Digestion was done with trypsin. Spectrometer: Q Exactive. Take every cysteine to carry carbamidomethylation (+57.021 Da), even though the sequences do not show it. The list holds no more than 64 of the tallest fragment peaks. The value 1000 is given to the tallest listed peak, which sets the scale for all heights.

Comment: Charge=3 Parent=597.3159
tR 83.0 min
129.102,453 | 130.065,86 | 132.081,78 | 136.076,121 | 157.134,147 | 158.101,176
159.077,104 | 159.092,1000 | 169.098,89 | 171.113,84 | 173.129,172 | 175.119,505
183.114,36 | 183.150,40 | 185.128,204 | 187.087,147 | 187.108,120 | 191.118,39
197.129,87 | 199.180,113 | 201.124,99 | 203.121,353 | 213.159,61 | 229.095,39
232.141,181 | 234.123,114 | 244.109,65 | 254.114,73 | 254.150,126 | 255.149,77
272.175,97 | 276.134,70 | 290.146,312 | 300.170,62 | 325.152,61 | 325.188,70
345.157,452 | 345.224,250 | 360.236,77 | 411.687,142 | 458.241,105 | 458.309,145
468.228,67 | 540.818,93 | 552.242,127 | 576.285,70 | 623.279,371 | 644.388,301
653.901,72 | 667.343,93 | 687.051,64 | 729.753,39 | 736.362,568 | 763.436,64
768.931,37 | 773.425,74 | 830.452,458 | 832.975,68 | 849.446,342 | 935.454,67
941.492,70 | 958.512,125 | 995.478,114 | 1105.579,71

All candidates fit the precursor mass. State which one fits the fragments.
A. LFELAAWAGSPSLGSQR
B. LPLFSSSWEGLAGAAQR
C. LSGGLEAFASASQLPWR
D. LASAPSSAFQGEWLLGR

The answer is D.

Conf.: 0.99
Annotation: 157.134 [a2], 159.092 [immonium W], 175.119 [y1], 185.128 [b2], 232.141 [y2], 254.150 [b3-H2O], 325.188 [b4-H2O], 345.224 [y3], 458.309 [y4], 644.388 [y5], 667.343 [b8-H2O], 773.425 [y6], 830.452 [y7], 941.492 [y8-NH3], 958.512 [y8], 1105.579 [y9]